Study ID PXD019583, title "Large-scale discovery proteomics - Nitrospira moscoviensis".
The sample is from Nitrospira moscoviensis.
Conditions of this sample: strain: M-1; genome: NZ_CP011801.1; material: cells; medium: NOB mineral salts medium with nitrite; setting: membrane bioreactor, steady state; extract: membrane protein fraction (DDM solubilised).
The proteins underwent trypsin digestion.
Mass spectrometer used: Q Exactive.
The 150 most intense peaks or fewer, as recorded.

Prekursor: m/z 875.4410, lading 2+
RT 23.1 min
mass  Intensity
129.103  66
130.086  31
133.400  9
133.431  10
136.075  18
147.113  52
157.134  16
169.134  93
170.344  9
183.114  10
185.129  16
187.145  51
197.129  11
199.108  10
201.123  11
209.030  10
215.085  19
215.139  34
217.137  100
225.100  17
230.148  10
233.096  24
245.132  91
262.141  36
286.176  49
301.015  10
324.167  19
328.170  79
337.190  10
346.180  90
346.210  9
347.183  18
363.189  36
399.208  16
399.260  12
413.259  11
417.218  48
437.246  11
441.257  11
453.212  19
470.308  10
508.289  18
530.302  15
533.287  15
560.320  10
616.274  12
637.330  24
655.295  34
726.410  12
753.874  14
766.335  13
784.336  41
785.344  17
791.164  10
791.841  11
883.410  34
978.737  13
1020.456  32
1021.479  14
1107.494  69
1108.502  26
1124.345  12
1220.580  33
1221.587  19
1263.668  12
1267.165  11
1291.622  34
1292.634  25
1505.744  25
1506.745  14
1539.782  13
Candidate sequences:
1. IMTIAISHVEYETDK - secure, 99%
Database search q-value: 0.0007
Protein: Elongation factor Tu (tufB, A0A0K2G9S8)
Neutral mass: 1748.867 Da
Interpreted peaks: 129.103 (y1-H2O); 130.086 (y1-NH3); 136.075 (imm(Y)); 147.113 (y1); 157.134 (internal-IA-CO); 183.114 (internal-IS-H2O); 185.129 (internal-IA); 187.145 (internal-TI-CO); 197.129 (internal-TI-H2O); 201.123 (internal-IS); 215.085 (internal-MT-H2O); 215.139 (internal-TI); 217.137 (a2); 225.100 (internal-SH); 233.096 (internal-MT); 245.132 (b2); 262.141 (y2); 286.176 (internal-TIA); 324.167 (internal-SHV); 328.170 (b3-H2O); 346.180 (b3); 347.183 (b3 13C); 363.189 (y3); 399.260 (internal-TIAI); 417.218 (internal-MTIA); 441.257 (b4-H2O); 453.212 (internal-SHVE); 530.302 (b5); 655.295 (y5); 766.335 (y6-H2O); 784.336 (y6); 785.344 (y6 13C); 883.410 (y7); 1020.456 (y8); 1107.494 (y9); 1108.502 (y9 13C); 1220.580 (y10); 1221.587 (y10 13C); 1291.622 (y11); 1292.634 (y11 13C); 1505.744 (y13); 1506.745 (y13 13C)